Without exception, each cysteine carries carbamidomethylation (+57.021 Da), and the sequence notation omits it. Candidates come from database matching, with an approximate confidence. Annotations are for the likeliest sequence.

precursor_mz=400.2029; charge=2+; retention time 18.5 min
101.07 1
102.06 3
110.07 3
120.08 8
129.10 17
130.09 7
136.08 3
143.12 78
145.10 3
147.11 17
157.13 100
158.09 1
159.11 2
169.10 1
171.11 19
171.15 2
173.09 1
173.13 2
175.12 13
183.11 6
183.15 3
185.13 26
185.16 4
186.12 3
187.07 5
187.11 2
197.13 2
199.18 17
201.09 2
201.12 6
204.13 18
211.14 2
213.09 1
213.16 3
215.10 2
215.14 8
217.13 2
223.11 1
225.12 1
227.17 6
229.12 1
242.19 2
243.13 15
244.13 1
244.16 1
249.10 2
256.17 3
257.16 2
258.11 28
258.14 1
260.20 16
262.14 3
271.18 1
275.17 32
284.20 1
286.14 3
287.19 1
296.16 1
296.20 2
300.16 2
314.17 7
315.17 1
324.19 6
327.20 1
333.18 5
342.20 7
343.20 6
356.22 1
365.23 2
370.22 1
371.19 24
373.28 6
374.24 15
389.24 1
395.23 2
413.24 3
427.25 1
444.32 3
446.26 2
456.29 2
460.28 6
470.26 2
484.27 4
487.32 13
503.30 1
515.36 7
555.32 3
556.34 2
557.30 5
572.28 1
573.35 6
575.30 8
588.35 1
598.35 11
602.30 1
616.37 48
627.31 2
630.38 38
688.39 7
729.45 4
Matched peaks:
102.06 E immonium
120.08 F immonium
129.10 y1-H2O
130.09 y1-NH3
145.10 a2
147.11 y1
173.09 b2
186.12 y2-H2O
187.11 y2-NH3
204.13 y2
315.17 y3-H2O
333.18 y3
627.31 y5
Top hit: TAFFEGK
How sure: 85%
Competing matches: nothing close
Chemical formula: C38H54N8O11
Calculated monoisotopic mass: 798.3912 Da
Precursor mass error: +0.1 ppm
Share of listed intensity explained: 11%
Bonds covered: 4 of 6
Residues the ladder does not order: T1-A2

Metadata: Taxonomy: Arabidopsis thaliana. Sample conditions: material: anthers; time: flower stage 12-15; genotype: wild type; extract: anti-FLAG immunoprecipitation. For digestion, trypsin was used. These are HCD spectra acquired on LTQ.